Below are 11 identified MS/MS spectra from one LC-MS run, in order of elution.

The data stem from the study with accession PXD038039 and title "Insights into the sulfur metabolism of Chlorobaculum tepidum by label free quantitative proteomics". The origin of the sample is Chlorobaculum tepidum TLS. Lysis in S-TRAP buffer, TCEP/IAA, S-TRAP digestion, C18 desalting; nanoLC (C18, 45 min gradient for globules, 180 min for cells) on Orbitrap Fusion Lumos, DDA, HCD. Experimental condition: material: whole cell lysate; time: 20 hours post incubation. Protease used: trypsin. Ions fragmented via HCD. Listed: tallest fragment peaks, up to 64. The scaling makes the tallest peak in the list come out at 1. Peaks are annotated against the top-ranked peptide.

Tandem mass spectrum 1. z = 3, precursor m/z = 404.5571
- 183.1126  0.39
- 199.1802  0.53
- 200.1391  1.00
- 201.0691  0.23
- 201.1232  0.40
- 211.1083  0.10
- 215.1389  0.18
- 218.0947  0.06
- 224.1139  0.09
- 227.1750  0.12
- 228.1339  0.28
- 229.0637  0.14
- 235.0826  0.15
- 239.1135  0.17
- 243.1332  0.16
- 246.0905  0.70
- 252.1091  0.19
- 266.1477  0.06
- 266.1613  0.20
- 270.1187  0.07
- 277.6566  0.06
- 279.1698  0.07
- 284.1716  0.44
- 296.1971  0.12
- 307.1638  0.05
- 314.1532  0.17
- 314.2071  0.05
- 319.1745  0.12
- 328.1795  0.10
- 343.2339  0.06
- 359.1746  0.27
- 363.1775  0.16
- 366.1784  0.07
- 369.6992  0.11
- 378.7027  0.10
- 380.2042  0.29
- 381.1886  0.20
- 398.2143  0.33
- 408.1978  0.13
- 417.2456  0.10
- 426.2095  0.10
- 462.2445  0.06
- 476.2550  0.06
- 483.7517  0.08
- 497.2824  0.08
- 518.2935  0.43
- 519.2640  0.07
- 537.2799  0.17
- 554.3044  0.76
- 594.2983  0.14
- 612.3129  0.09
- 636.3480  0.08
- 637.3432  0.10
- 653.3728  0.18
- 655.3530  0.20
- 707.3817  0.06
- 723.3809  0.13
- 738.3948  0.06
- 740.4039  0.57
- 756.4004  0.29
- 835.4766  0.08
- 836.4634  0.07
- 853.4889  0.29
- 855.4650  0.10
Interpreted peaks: 218.0947 is a2+, 229.0637 is b2-NH3+, 246.0905 is b2+, 266.1613 is y2-H2O+, 277.6566 is y5++, 284.1716 is y2+, 296.1971 is internal IIS-H2O, 314.2071 is internal IIS, 359.1746 is b3+, 380.2042 is y3-H2O+, 381.1886 is y3-NH3+, 398.2143 is y3+, 408.1978 is internal GVNH, 497.2824 is y4+, 537.2799 is y5-NH3+, 554.3044 is y5+, 636.3480 is y6-NH3+, 653.3728 is y6+, 723.3809 is y7-NH3+, 740.4039 is y7+, 835.4766 is y8-H2O+, 836.4634 is y8-NH3+, 853.4889 is y8+
Matches:
  MNIISVGVNHK (99%)
Calculated mass: 1210.6492 Da
Precursor error: +0.2 ppm
Bond coverage: 8 of 10
From protein: Glutamyl-tRNA reductase (hemA, Q93ST4)
Order not shown by the fragments: M1-N2, H10-K11

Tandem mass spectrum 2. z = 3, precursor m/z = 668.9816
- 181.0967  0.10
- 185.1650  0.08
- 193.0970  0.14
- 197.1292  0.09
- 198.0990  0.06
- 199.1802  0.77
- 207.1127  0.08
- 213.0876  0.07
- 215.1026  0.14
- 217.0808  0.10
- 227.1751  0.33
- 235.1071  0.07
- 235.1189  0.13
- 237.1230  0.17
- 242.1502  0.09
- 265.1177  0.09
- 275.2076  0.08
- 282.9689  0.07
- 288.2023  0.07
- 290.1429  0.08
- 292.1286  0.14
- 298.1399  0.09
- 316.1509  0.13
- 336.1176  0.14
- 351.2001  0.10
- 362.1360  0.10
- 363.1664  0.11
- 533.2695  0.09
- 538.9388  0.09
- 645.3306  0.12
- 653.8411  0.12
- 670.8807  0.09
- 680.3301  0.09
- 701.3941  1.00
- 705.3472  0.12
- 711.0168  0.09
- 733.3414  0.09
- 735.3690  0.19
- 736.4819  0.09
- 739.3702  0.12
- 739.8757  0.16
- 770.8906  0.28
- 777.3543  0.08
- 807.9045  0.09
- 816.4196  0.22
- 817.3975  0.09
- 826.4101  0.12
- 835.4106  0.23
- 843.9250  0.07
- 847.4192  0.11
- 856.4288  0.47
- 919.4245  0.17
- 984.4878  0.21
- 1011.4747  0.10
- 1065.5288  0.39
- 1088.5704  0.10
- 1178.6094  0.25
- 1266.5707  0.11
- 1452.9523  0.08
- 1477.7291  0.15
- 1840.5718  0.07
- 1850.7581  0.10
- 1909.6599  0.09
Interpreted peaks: 275.2076 is y2+, 336.1176 is b3+, 363.1664 is internal AYQ, 533.2695 is y9++, 645.3306 is y11-NH3++, 653.8411 is y11++, 735.3690 is y12++, 770.8906 is y13++, 826.4101 is y14-H2O++, 835.4106 is y14++, 1065.5288 is y9+, 1178.6094 is y10+
Matches:
  DGYEAYQLGFGERDEKK (90%)
Calculated mass: 2003.9225 Da
Precursor error: +0.2 ppm
Bond coverage: 7 of 16
From protein: Large ribosomal subunit protein uL3 (rplC, Q8KAH2)
Order not shown by the fragments: D1-Y3, G9-E15

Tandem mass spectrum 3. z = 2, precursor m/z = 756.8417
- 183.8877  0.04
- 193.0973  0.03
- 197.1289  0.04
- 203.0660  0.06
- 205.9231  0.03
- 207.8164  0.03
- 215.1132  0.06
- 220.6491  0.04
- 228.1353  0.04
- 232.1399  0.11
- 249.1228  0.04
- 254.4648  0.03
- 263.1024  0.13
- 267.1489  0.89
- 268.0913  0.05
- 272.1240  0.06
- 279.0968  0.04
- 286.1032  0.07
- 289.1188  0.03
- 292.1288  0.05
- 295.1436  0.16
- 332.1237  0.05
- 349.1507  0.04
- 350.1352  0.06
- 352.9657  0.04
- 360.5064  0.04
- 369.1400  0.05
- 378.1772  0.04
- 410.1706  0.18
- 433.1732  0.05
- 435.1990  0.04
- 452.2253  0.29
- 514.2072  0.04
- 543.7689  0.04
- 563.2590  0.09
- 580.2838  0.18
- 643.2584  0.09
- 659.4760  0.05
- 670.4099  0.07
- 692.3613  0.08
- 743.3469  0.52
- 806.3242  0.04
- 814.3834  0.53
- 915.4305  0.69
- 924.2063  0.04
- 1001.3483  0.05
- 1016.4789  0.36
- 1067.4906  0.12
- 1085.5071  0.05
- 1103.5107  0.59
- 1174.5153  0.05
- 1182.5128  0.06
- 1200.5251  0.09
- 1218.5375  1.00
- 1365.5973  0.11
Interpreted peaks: 203.0660 is internal DS, 215.1132 is y2-NH3+, 232.1399 is y2+, 263.1024 is internal FD, 267.1489 is a2+, 292.1288 is internal YQ, 295.1436 is b2+, 332.1237 is internal FDS-H2O, 349.1507 is internal YQG, 350.1352 is internal FDS, 378.1772 is y3-NH3+, 410.1706 is b3+, 435.1990 is y4-NH3+, 452.2253 is y4+, 563.2590 is y5-NH3+, 580.2838 is y5+, 743.3469 is y6+, 814.3834 is y7+, 915.4305 is y8+, 1016.4789 is y9+, 1085.5071 is y10-H2O+, 1103.5107 is y10+, 1200.5251 is y11-H2O+, 1218.5375 is y11+, 1365.5973 is y12+
Matches:
  FFDSTTAYQGYGR (99%)
Calculated mass: 1511.6681 Da
Precursor error: +0.5 ppm
Bond coverage: 10 of 12
From protein: Thymidylate kinase (tmk, Q8KCU7)
Order not shown by the fragments: G10-Y11, G12-R13

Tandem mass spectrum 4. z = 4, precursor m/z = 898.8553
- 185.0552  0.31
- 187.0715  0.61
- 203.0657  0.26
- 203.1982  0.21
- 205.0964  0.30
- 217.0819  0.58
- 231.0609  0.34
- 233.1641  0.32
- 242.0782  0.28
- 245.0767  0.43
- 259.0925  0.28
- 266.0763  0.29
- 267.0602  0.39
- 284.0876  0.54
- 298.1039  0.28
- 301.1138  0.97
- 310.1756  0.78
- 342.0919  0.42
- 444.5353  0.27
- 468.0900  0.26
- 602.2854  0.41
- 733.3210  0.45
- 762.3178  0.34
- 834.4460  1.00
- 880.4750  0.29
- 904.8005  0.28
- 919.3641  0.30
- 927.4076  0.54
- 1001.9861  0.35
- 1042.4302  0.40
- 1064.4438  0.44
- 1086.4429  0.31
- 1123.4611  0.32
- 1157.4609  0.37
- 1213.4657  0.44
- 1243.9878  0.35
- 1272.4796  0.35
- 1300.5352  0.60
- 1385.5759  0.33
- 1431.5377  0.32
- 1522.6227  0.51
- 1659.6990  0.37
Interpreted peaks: 187.0715 is internal GE, 203.0657 is internal DD-CO, 205.0964 is internal GF, 217.0819 is internal DT, 231.0609 is internal DD, 245.0767 is internal ED, 259.0925 is internal EE, 284.0876 is b3-NH3+, 301.1138 is b3+, 310.1756 is y2+, 602.2854 is y4+, 733.3210 is y5+, 927.4076 is y7+, 1042.4302 is y8+, 1064.4438 is y17++, 1157.4609 is y9+, 1243.9878 is y20++, 1272.4796 is y10+, 1300.5352 is y21++, 1385.5759 is y11+, 1522.6227 is y12+, 1659.6990 is y13+
Matches:
  NGEDDEEGFIEDDTHETHHLDDDGHMYEYK (90%)
Calculated mass: 3591.3917 Da
Precursor error: +0.1 ppm
Bond coverage: 14 of 29
From protein: Single-stranded DNA-binding protein 2 (ssb2, Q8KAM2)
Order not shown by the fragments: N1-E3, D4-F9, E11-D13, T14-T17, G24-H25, Y27-E28, Y29-K30

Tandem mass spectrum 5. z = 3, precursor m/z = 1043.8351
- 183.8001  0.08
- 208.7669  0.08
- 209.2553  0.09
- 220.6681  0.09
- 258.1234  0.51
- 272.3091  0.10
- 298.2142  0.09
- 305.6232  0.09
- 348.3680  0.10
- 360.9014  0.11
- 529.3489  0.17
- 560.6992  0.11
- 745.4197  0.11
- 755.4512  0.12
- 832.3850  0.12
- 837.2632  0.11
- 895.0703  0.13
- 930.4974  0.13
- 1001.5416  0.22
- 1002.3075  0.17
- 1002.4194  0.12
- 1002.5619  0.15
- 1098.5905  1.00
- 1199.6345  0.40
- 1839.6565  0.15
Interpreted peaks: 258.1234 is b2+, 529.3489 is y5+, 745.4197 is y7+, 930.4974 is y9+, 1001.5416 is y10+, 1098.5905 is y11+, 1199.6345 is y12+
Matches:
  AWVYQQYDSM(+15.99)VQTNTVTPAGQTDAAVIR (90%)
Calculated mass: 3128.4873 Da
Precursor error: -1.2 ppm
Bond coverage: 7 of 27
From protein: Phosphoribosylformylglycinamidine synthase subunit PurL (purL, Q8KD17)
Order not shown by the fragments: A1-W2, V3-V16, G20-Q21, T22-D23, A24-R28

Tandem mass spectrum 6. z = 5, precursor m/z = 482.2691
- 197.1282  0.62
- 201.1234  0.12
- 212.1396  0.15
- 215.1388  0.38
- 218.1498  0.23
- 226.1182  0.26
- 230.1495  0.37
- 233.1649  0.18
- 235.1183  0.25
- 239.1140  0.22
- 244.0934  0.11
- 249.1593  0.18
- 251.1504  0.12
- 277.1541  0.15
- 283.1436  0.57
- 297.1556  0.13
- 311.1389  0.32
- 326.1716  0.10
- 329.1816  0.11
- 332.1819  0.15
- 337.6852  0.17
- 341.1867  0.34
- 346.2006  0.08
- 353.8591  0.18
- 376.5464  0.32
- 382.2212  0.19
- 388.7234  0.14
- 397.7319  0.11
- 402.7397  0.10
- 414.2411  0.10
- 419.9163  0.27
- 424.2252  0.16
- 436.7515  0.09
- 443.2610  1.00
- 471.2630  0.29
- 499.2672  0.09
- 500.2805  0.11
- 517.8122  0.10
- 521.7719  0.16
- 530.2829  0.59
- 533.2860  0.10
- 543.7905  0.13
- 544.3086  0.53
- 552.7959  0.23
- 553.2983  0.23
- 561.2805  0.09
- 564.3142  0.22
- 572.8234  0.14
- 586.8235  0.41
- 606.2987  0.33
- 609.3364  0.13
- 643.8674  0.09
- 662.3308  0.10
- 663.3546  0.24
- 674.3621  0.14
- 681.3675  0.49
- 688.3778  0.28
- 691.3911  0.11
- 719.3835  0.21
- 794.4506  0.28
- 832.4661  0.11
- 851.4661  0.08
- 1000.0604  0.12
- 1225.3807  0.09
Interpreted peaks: 201.1234 is y2-NH3+, 212.1396 is internal TK-H2O, 215.1388 is a2+, 218.1498 is y2+, 226.1182 is internal PQ, 230.1495 is internal TK, 235.1183 is internal PH, 239.1140 is internal HT, 244.0934 is internal QD, 249.1593 is internal LY-CO, 251.1504 is internal LH, 277.1541 is internal LY, 283.1436 is internal YF-CO, 297.1556 is internal PQA, 311.1389 is internal YF, 326.1716 is b3-H2O+, 329.1816 is y3-NH3+, 332.1819 is y6-H2O++, 341.1867 is y6++, 388.7234 is y7-H2O++, 397.7319 is y7++, 424.2252 is internal LYF, 443.2610 is y4+, 471.2630 is y8++, 499.2672 is internal FLHT, 530.2829 is b9-H2O++, 543.7905 is y9-H2O++, 544.3086 is y5+, 552.7959 is y9++, 553.2983 is y9++ M+1, 561.2805 is internal YFLH, 586.8235 is b10-H2O++, 606.2987 is internal PHKQD, 609.3364 is y10++, 663.3546 is y6-H2O+, 681.3675 is y6+, 688.3778 is b6-H2O+, 719.3835 is internal PHKQDL, 794.4506 is y7+, 851.4661 is y14++
Matches:
  EITKPHKQDLLYFLHTPQAK (90%)
Calculated mass: 2406.3060 Da
Precursor error: +1.3 ppm
Bond coverage: 9 of 19
Order not shown by the fragments: E1-H6, K7-L10, P17-Q18, A19-K20

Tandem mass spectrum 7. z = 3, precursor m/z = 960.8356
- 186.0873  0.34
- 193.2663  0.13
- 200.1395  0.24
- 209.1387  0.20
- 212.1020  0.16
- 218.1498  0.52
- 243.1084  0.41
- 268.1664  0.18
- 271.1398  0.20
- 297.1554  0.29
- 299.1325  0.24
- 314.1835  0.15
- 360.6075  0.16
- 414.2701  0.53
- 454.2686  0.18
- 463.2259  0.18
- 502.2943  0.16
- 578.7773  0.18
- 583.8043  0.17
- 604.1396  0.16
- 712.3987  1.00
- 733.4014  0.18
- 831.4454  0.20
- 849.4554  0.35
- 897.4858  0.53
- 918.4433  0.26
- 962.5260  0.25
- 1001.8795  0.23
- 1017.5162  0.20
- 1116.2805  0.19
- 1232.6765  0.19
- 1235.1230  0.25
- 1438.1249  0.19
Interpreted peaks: 186.0873 is b2+, 200.1395 is y2-H2O+, 212.1020 is internal NP, 218.1498 is y2+, 243.1084 is b3+, 268.1664 is internal PVA, 271.1398 is internal NGV, 299.1325 is internal PSN, 414.2701 is y4+, 712.3987 is y7+, 733.4014 is y14++, 831.4454 is y8-H2O+, 849.4554 is y8+, 918.4433 is b9+, 1017.5162 is b10+
Matches:
  ANGVNPVEHVVALDGLSM(+15.99)IVHPSNPVAK (90%)
Calculated mass: 2879.4964 Da
Precursor error: -4.0 ppm
Bond coverage: 9 of 27
From protein: Phosphate-binding protein (CT0895, Q8KDZ9)
Order not shown by the fragments: A1-N2, V4-H9, V11-D14, G15-V20, P22-N24, P25-V26, A27-K28

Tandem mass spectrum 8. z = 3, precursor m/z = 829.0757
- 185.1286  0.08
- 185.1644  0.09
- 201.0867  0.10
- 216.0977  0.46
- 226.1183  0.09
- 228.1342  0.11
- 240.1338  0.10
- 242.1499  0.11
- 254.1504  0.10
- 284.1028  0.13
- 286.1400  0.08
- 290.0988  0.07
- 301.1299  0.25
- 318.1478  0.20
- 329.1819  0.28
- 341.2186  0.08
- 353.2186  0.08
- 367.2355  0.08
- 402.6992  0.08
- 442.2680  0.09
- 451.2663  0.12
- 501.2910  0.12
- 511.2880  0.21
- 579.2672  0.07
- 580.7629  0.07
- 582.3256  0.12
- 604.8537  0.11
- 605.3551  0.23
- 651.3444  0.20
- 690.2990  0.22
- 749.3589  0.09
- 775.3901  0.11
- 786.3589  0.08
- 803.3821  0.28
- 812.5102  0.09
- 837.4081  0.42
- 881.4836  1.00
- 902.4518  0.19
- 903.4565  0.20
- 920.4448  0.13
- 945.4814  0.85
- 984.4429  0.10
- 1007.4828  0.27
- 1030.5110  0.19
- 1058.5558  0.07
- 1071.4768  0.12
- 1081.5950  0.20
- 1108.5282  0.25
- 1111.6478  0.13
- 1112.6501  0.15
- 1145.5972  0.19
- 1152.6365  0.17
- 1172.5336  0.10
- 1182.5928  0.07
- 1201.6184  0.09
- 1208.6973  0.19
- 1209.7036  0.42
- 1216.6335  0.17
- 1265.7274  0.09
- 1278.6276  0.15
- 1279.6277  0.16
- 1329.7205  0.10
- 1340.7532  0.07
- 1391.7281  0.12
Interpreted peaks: 301.1299 is b2+, 341.2186 is internal QLV, 451.2663 is y3+, 651.3444 is y5+, 690.2990 is b5+, 775.3901 is a6+, 786.3589 is b6-NH3+, 803.3821 is b6+, 837.4081 is y7+, 902.4518 is b7+, 903.4565 is b7+ M+1, 920.4448 is y8-CH4SO+, 984.4429 is y8+, 1007.4828 is y9-CH4SO+, 1030.5110 is b8+, 1071.4768 is y9+, 1108.5282 is y10-CH4SO+, 1172.5336 is y10+, 1278.6276 is y12-CH4SO+, 1279.6277 is y12-CH4SO+ M+1
Matches:
  YHFNQLVQLGLTSM(+15.99)GEAEYLR (99%)
Calculated mass: 2484.2107 Da
Precursor error: -2.2 ppm
Bond coverage: 11 of 20
From protein: Aminoglycoside phosphotransferase domain-containing protein (CT2055, Q8KAU7)
Order not shown by the fragments: Y1-H2, F3-Q5, L9-L11, G15-E16, A17-E18, Y19-R21
Likely co-fragmented peptide: TNILASIPVGEAM(+15.99)LGR, 2+, precursor 829.45. Ions: 216.0977 is b2+, 329.1819 is b3+, 442.2680 is b4+, 749.3589 is y7+, 945.4814 is y9+, 1145.5972 is y11+, 1216.6335 is y12+, 1329.7205 is y13+

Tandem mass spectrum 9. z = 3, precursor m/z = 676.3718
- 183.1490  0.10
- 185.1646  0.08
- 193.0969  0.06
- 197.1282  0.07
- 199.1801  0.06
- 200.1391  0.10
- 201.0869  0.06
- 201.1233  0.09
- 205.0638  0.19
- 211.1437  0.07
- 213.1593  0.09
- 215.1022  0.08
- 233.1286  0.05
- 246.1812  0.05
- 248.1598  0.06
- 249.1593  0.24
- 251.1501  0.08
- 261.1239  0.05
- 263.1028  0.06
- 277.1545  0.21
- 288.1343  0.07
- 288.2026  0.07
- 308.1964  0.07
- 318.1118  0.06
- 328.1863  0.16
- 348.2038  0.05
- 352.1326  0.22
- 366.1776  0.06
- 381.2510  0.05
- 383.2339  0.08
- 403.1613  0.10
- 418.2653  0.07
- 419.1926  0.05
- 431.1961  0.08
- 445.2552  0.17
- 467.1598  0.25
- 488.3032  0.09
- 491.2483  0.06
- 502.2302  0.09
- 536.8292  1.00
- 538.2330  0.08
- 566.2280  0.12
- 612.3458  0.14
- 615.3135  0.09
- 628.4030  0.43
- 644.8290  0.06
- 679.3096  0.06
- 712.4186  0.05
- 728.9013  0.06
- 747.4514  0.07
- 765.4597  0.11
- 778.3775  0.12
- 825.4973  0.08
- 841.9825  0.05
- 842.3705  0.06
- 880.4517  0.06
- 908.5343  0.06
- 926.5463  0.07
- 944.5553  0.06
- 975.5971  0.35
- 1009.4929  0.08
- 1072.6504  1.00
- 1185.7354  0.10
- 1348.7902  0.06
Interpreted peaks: 183.1490 is internal LP-CO, 185.1646 is internal VI-CO, 201.1233 is y4-NH3++, 205.0638 is b2+, 211.1437 is internal LP, 213.1593 is internal VI, 215.1022 is internal DV, 248.1598 is y2+, 249.1593 is internal IY-CO, 251.1501 is internal IH, 263.1028 is internal FD, 277.1545 is internal IY, 288.1343 is b3-CH4SO+, 308.1964 is internal LPP, 328.1863 is internal DVI, 348.2038 is internal PIH, 352.1326 is b3+, 381.2510 is internal PIGL, 383.2339 is y7++, 403.1613 is b4-CH4SO+, 418.2653 is y4+, 419.1926 is internal GFDV, 445.2552 is internal PPIH, 467.1598 is b4+, 488.3032 is y9++, 491.2483 is internal DVIY, 502.2302 is b5-CH4SO+, 536.8292 is y10++, 538.2330 is a5+, 566.2280 is b5+, 615.3135 is b6-CH4SO+, 628.4030 is y6+, 679.3096 is b6+, 747.4514 is y7-H2O+, 765.4597 is y7+, 778.3775 is b7-CH4SO+, 842.3705 is b7+, 975.5971 is y9+, 1072.6504 is y10+, 1185.7354 is y11+, 1348.7902 is y12+
Matches:
  M(+15.99)GFDVIYLPPIHPIGLTK (99%)
Calculated mass: 2026.0962 Da
Precursor error: -1.3 ppm
Bond coverage: 12 of 17
From protein: Alpha-1,4-glucan:maltose-1-phosphate maltosyltransferase (glgE, Q8KAR6)
Order not shown by the fragments: M1-G2, P10-I11, P13-I14, G15-L16, T17-K18

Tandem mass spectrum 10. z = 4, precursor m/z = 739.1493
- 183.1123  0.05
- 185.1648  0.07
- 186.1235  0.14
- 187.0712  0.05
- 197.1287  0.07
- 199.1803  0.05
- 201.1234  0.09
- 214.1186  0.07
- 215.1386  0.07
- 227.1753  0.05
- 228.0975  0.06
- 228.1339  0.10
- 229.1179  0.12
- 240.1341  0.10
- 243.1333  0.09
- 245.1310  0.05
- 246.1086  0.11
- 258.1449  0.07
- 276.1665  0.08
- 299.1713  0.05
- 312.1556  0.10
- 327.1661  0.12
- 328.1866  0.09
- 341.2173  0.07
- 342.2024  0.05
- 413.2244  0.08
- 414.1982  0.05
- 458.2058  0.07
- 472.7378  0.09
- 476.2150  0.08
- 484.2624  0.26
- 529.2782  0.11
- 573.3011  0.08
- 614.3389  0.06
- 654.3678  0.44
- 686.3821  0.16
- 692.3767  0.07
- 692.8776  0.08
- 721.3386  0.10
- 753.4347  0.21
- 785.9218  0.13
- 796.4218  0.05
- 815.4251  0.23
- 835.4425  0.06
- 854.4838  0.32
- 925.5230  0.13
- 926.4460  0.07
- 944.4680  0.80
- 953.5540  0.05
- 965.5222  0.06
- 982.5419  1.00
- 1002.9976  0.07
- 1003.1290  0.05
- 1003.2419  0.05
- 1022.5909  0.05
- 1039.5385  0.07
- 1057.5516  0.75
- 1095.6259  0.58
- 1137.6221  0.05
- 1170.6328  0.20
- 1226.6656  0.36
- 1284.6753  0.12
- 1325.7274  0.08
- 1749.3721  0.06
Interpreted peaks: 183.1123 is internal TV-H2O, 186.1235 is b2+, 199.1803 is internal LL-CO, 201.1234 is internal TV, 214.1186 is internal NV, 215.1386 is internal LE-CO, 227.1753 is internal LL, 228.0975 is internal SGT-H2O, 228.1339 is internal NL, 240.1341 is internal GTV-H2O, 243.1333 is internal LE, 245.1310 is internal ML, 246.1086 is internal SGT, 258.1449 is internal GTV, 276.1665 is y2+, 328.1866 is y10+++, 341.2173 is internal LLN, 413.2244 is y3+, 472.7378 is b9++, 484.2624 is y4+, 529.2782 is b10++, 573.3011 is b6+, 654.3678 is y6+, 686.3821 is b7+, 692.3767 is b13++, 692.8776 is b13++ M+1, 753.4347 is y7+, 785.9218 is y16++, 815.4251 is b8+, 854.4838 is y8+, 925.5230 is y9+, 944.4680 is b9+, 965.5222 is y10-NH3+, 982.5419 is y10+, 1039.5385 is b10-H2O+, 1057.5516 is b10+, 1095.6259 is y11+, 1170.6328 is b11+, 1226.6656 is y12+, 1284.6753 is b12+, 1325.7274 is y13+
Matches:
  KGSVSNLEELLNVSGTVMLGATVGIAHTR (99%)
Calculated mass: 2952.5703 Da
Precursor error: -0.7 ppm
Bond coverage: 20 of 28
From protein: Glutamine--fructose-6-phosphate aminotransferase [isomerizing] (glmS, Q8KG38)
Order not shown by the fragments: K1-G2, S3-N6, S14-T16, G24-I25, T28-R29

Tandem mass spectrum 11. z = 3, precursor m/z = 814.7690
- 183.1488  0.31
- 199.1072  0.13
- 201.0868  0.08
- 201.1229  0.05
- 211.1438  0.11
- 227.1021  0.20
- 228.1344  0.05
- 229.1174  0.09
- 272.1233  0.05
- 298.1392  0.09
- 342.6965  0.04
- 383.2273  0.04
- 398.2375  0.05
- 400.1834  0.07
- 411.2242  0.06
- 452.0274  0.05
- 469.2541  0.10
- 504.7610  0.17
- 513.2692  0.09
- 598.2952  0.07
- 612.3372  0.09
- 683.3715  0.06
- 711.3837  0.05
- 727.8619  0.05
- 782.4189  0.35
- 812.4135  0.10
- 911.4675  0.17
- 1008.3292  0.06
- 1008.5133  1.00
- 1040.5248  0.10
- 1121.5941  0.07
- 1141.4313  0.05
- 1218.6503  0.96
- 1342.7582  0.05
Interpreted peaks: 183.1488 is internal LP-CO, 199.1072 is internal PE-CO, 201.0868 is internal AE, 201.1229 is internal EV-CO, 211.1438 is internal LP, 227.1021 is internal PE, 228.1344 is internal LN, 229.1174 is internal EV, 272.1233 is b3+, 298.1392 is internal PEA, 398.2375 is internal GLNI, 400.1834 is internal DGLN, 411.2242 is internal EALP, 469.2541 is y3+, 504.7610 is y8++, 598.2952 is y4+, 612.3372 is b6+, 683.3715 is b7+, 711.3837 is y5+, 782.4189 is y6+, 812.4135 is b8+, 1008.5133 is y8+, 1040.5248 is b10+, 1121.5941 is y9+, 1218.6503 is y10+
Matches:
  VDGLNIAEVEALPLPEALEFFR (99%)
Calculated mass: 2441.2842 Da
Precursor error: +0.4 ppm
Bond coverage: 12 of 21
From protein: UvrABC system protein A (uvrA1, Q8KBU3)
Order not shown by the fragments: V1-G3, L4-I6, V9-E10, A11-L12, P15-E16, F20-R22